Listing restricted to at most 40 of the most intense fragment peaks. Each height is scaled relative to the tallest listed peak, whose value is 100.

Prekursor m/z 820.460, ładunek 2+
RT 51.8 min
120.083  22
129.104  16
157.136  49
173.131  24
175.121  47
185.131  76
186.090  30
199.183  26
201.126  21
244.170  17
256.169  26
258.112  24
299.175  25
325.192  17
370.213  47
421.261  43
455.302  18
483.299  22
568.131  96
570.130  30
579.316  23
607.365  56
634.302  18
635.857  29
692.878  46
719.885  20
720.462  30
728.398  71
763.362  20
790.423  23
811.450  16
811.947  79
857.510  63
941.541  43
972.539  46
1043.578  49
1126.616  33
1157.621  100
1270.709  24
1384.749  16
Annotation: 120.083 (imm. F); 157.136 (a(2)); 173.131 (int. LS-CO); 175.121 (y(1)); 185.131 (b(2)); 186.090 (int. AN); 201.126 (int. LS); 256.169 (b(3)); 299.175 (int. LAN); 370.213 (b(4)); 421.261 (y(3)); 455.302 (a(5)); 483.299 (b(5)); 579.316 (y(10)++); 607.365 (y(5)); 635.857 (y(11)++); 692.878 (y(12)++); 719.885 (y(13)-NH3++); 728.398 (y(13)++); 811.450 (precursor-H2O++); 811.947 (precursor-NH3++); 857.510 (y(7)); 972.539 (y(8)); 1043.578 (y(9)); 1157.621 (y(10)); 1270.709 (y(11)); 1384.749 (y(12))
Best match: ALANLNADHLSVFVR
Match confidence: firm
Modifications: none | Intensity explained: 73% | Backbone bonds with an ion: 10 of 14 | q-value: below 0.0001 | Stretches of unproven order: A1-L2, H9-L10, S11-V12, F13-V14

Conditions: The sample: material: bacterial cells; medium: meat simulation medium; time: exponential growth phase. Enzymatic digestion was performed using trypsin. Spectra were acquired by HCD fragmentation; the instrument was Q Exactive HF-X.